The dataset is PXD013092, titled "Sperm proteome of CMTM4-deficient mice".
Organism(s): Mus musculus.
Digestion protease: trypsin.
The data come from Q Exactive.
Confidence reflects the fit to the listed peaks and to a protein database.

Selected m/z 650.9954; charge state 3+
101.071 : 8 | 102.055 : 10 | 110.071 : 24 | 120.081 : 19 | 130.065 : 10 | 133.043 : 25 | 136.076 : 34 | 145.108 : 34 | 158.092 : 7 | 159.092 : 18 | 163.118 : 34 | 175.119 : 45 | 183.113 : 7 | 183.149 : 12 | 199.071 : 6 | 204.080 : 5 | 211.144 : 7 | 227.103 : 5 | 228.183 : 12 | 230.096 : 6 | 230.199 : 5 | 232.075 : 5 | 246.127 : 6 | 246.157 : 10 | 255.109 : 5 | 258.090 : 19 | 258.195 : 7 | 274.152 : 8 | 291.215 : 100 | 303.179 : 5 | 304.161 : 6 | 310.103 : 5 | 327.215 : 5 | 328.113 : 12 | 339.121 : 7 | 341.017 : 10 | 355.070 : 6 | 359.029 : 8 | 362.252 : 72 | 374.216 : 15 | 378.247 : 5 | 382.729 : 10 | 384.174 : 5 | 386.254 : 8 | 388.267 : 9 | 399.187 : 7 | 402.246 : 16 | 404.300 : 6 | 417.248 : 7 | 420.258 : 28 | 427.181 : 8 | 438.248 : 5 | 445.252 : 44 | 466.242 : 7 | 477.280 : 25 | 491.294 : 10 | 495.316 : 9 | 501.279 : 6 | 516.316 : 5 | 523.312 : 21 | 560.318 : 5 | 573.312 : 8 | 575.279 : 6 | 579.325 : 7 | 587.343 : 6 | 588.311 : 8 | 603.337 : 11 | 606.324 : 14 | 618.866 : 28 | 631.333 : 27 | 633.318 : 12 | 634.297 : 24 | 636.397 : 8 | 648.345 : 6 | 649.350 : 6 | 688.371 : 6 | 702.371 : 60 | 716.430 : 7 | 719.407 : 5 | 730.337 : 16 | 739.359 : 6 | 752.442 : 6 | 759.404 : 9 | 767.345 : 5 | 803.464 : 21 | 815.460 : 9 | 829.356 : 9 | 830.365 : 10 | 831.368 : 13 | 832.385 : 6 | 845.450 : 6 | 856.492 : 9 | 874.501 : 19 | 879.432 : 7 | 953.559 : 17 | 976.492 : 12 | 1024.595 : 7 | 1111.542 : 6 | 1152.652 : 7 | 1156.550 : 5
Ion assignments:
102.055 → imm. E
133.043 → imm. C(cam)
145.108 → cleaved tag
159.092 → imm. W
291.215 → y1
303.179 → b2
362.252 → y2
374.216 → b3
445.252 → b4
477.280 → y3
588.311 → y4-H2O
603.337 → a5
606.324 → y4
631.333 → b5
702.371 → b6
719.407 → y5
815.460 → b7
879.432 → y6
976.492 → y7
Putative peptide: [+144.1021]-ASAAWALC[+57.0215]PC[+57.0215]IEN[+0.9840]AK[+144.1021] (high)
Modified residues: an iTRAQ 4-plex tag on the N-terminus, carbamidomethylation on C8, carbamidomethylation on C10, deamidation on N13 and an iTRAQ 4-plex tag on K15 | Chemical formula: C79[13C]6H135N21[15N]2O25S2 | Precursor error: +3.1 ppm | Intensity explained: 37% | Bonds covered: 13 of 14 | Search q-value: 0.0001 | Source protein: Outer dynein arm-docking complex subunit 2 (Odad2, B2RY50) | Location: 849-863 | Protein's organism: Mus musculus | Order not shown by the fragments: A1-S2